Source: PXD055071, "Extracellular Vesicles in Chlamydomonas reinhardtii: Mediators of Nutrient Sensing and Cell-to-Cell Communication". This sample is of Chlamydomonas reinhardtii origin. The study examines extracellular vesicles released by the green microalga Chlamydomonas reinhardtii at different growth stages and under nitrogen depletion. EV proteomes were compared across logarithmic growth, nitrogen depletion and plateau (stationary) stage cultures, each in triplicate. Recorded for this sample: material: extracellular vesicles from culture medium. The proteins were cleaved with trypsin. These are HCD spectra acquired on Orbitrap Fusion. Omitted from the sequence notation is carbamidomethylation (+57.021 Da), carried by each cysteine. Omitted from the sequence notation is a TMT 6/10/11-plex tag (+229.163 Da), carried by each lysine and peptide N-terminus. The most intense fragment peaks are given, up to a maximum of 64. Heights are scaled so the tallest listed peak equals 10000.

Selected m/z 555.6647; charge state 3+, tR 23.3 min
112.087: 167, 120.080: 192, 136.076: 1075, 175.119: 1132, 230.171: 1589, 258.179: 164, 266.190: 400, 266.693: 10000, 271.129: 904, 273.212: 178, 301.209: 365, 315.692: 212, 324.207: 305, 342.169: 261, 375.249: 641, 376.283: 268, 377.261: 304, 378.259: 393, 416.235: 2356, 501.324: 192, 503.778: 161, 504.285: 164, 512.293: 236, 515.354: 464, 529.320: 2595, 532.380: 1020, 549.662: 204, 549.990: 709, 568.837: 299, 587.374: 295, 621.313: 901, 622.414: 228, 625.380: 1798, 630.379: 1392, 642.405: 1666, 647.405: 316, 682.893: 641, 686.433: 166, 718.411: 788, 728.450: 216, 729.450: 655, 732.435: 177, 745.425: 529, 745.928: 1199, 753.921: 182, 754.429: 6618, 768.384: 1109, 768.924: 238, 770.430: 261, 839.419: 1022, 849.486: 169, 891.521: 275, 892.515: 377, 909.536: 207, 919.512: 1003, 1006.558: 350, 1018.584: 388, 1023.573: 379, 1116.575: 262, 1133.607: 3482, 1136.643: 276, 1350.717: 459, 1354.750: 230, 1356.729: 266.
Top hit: ADIINYVN[+0.9840]KR (firm)
Mass error: +3.6 ppm | Matched intensity: 66% | Bonds covered: 9 of 9 | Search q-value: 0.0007 | Protein match: Uncharacterized protein (CHLRE_07g321400v5, A0A2K3DJ22) | Protein positions: 236-245 | Taxon: Chlamydomonas reinhardtii | Neutral mass: 1663.972 Da
Fragment assignments: 266.69 -> y2²⁺; 1133.61 -> b8; 529.32 -> b3; 416.24 -> b2; 625.38 -> y8²⁺; 642.41 -> b4; 230.17 -> whole tag; 630.38 -> y3-NH3; 175.12 -> y1; 136.08 -> imm. Y; 532.38 -> y2; 919.51 -> b6; 549.99 -> p-NH3³⁺; 729.45 -> y4-NH3; 682.89 -> y9²⁺; 515.35 -> y2-NH3; 1018.58 -> b7; 1023.57 -> y6; 892.52 -> y5-NH3; 301.21 -> b1; 1006.56 -> y6-NH3; 647.41 -> y3; 324.21 -> y3²⁺; 568.84 -> y7²⁺; 891.52 -> a6; 1116.58 -> b8-NH3; 512.29 -> y6²⁺; 315.69 -> y3-NH3²⁺; 909.54 -> y5; 549.66 -> p-H2O³⁺; 501.32 -> a3; 273.21 -> a1; 112.09 -> imm. R-NH3; 258.18 -> y2-NH3²⁺; 504.29 -> internal-IINY; 503.78 -> y6-NH3²⁺